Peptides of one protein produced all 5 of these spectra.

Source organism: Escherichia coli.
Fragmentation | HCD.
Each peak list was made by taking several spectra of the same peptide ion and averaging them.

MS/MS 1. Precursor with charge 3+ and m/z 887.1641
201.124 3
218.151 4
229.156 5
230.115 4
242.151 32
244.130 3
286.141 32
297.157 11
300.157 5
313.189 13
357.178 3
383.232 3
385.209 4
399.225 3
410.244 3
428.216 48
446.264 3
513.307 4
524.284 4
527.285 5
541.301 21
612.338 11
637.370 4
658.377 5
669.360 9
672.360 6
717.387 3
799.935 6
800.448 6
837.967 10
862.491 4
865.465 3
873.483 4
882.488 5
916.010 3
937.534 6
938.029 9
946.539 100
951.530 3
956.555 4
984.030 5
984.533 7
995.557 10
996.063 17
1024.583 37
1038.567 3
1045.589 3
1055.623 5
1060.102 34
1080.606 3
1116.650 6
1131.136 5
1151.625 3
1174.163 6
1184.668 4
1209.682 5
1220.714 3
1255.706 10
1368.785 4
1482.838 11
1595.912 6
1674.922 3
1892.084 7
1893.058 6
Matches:
#1 [Carbamyl]-VVADIAGVPAQINIAEVRKPELDAK, 99%
Identified fragments: y17++ 946.54; b4 428.22; y19++ 1024.58; y20++ 1060.10; internal VAD 286.14; b2 242.15; b5 541.30; y18++ 996.06; b3 313.19; b6 612.34; internal PAQ 297.16; y13 1482.84; y11 1255.71; y17-NH3++ 938.03; b7 669.36; y17 1892.08; y21++ 1116.65; y17-H2O++ 937.53; y6 672.36; y22++ 1174.16; y17 isotope 1893.06; y7 800.45; y14 1595.91; y9 1055.62; internal ADI 300.16; y23++ 1209.68; internal PAQINI 637.37; internal PAQIN 524.28; y2 218.15; y8 956.56; y15++ 862.49; y12 1368.79; a5 513.31; y10 1184.67; internal DIAG 357.18; internal PAQI 410.24; internal VADI 399.23; y2-NH3 201.12; y4 446.26

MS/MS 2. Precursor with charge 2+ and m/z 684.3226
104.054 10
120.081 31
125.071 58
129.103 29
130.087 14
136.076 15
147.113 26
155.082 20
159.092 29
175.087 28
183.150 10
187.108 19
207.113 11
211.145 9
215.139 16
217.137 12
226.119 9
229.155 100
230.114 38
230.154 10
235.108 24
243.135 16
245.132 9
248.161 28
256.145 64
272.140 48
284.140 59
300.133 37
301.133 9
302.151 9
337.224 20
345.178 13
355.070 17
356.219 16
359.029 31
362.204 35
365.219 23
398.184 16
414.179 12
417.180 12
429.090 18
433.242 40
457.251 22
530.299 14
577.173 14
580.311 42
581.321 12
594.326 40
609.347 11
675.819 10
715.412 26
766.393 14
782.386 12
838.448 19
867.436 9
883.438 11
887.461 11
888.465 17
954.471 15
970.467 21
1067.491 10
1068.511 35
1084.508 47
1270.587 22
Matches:
#1 PWN[Oxidation]STWFANTK, 99%
Identified fragments: a2 256.15; b2 284.14; y9 1084.51; y5 580.31; y4 433.24; y3 362.20; imm(F) 120.08; imm(W) 159.09; y1-H2O 129.10; y2 248.16; y1 147.11; y10 1270.59; y8 954.47; y1-NH3 130.09; y6 766.39; y3-NH3 345.18; y5 isotope 581.32; b3 414.18; y2-H2O 230.15; y9-NH3 1067.49; y7 867.44

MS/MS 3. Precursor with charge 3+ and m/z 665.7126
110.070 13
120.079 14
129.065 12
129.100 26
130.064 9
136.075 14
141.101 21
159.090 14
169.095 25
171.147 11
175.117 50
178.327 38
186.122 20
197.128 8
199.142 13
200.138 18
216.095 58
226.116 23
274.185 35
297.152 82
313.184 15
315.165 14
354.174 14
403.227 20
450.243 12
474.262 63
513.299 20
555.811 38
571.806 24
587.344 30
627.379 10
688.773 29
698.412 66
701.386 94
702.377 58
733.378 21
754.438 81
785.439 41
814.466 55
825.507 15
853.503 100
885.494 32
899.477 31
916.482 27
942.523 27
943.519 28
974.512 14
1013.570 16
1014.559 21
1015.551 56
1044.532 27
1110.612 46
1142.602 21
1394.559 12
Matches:
#1 KVVADIAGVP[Dioxidation]AQINIAEVR, 99%
Identified fragments: b9 853.50; y6 701.39; b8 754.44; y4 474.26; y6 isotope 702.38; y7 814.47; y1 175.12; y2 274.19; y5 587.34; y8 isotope 943.52; y8 942.52; y10++ 571.81; y10 1142.60; b5 513.30; y3 403.23; y9 1013.57; internal AQI 313.18; a9 825.51

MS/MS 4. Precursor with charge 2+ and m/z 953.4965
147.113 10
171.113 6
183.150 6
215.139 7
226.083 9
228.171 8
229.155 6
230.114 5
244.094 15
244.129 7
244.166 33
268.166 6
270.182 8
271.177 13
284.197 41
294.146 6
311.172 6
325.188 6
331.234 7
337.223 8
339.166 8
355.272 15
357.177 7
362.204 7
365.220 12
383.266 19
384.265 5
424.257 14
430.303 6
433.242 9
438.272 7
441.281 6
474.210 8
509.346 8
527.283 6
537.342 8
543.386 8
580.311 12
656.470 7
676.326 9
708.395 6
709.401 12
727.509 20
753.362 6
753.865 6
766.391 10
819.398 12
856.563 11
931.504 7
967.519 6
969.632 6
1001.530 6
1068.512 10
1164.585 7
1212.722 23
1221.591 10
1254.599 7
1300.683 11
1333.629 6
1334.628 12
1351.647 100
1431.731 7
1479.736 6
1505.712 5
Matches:
#1 LGIVK[Carboxy]PWNSTWFANTK, 99%
Identified fragments: y11 1351.65; b3 284.20; b4 383.27; a4 355.27; y5 580.31; y11-NH3 1334.63; y9 1068.51; y6 766.39; y1 147.11; y11++ 676.33; y4 433.24; b5-H2O 537.34; internal GIV 270.18; y3 362.20; y10 1254.60; y12-H2O++ isotope 753.87; y11-H2O 1333.63; b2 171.11; y12-H2O++ 753.36; b4 isotope 384.27; y12-H2O 1505.71

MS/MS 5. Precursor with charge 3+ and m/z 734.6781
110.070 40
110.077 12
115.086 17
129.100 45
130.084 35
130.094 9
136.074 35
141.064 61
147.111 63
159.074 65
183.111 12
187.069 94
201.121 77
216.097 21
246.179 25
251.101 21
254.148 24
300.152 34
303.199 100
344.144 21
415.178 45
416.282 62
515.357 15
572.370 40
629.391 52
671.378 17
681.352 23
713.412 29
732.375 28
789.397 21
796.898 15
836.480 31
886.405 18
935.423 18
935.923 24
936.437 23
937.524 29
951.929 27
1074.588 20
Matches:
#1 ADIDY[Trioxidation]NTSEAHTTYGVIGVK, 99%
Identified fragments: y3 303.20; b2 187.07; a2 159.07; y1 147.11; y4 416.28; b4 415.18; y1-H2O 129.10; imm(H) 110.07; y6 572.37; y1-NH3 130.08; imm(Y) 136.07; b3 300.15; y8 836.48; y9 937.52; y17++ 951.93; y2 246.18; y13++ 681.35; internal DID 344.14; internal NT 216.10; y10 1074.59

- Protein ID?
  Small ribosomal subunit protein uS3 (rpsC, P0A7V3).

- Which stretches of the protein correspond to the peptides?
  LGIVKPWNSTWFANTK (12-27), PWNSTWFANTK (17-27), KVVADIAGVPAQINIAEVR (89-107), VVADIAGVPAQINIAEVRKPELDAK (90-114), ADIDYNTSEAHTTYGVIGVK (180-199).

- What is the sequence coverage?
  62 out of 233 residues (27%).